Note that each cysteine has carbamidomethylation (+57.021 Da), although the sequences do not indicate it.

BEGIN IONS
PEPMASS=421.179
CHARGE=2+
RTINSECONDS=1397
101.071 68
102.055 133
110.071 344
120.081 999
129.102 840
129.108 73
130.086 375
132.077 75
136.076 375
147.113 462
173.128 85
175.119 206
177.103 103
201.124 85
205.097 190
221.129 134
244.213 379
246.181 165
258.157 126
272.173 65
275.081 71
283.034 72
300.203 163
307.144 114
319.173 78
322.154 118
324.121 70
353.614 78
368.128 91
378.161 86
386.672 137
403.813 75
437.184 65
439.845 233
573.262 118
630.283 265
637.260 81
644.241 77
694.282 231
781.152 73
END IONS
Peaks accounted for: 102.06 -> imm E, 120.08 -> imm F, 175.12 -> y1, 177.10 -> a2, 205.10 -> b2, 258.16 -> y2-CH4SO, 322.15 -> y2, 437.18 -> y3, 573.26 -> y5-CH4SO, 630.28 -> y6-CH4SO, 637.26 -> y5, 694.28 -> y6
Best hit: FGAEDM[Oxidation]R
Confidence: almost certain
Molecular formula: C34H52N10O13S
Calculated monoisotopic mass: 840.3436 Da
Cleavages seen: 5 of 6
Precursor neutral mass: 840.343 Da
Residues the ladder does not order: A3-E4

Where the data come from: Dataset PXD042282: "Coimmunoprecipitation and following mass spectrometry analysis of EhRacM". organism=Entamoeba histolytica HM-1:IMSS. Conditions of this sample: strain: HM-1:IMSS; material: trophozoites; genotype: empty vector (pEhEx-HA mock); treatment: DSP crosslinking; medium: BIS medium; extract: anti-HA co-immunoprecipitation eluate. The proteins had been digested by trypsin. What were the spectra measured on? Orbitrap Fusion Lumos.